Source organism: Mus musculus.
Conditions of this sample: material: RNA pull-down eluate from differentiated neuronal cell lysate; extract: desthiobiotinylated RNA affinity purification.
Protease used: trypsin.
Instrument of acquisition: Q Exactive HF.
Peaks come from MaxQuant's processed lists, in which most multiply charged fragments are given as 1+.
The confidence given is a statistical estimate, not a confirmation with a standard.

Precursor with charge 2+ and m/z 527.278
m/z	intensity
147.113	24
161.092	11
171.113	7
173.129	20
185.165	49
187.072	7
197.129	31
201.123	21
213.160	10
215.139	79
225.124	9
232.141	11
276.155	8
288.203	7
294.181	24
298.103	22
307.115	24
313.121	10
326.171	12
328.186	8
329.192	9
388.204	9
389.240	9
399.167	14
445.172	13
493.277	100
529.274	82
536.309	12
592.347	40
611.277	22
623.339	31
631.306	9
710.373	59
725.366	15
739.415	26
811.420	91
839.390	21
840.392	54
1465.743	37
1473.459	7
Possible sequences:
#1 EITSSFLEK (prob. 0.99)
Modifications: none | Formula: C47H76N10O17 | Theoretical neutral mass: 1052.5390 Da | Backbone bonds with an ion: 7 of 8 | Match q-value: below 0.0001 | Organism: Mus musculus | Observed mass: 1052.541 Da | Stretches of unproven order: E1-I2
Peak identities: 147.113: y1+ | 215.139: a2+ | 225.124: b2-H2O+ | 276.155: y2+ | 326.171: b3-H2O+ | 389.240: y3+ | 536.309: y4+ | 623.339: y5+ | 710.373: y6+ | 811.420: y7+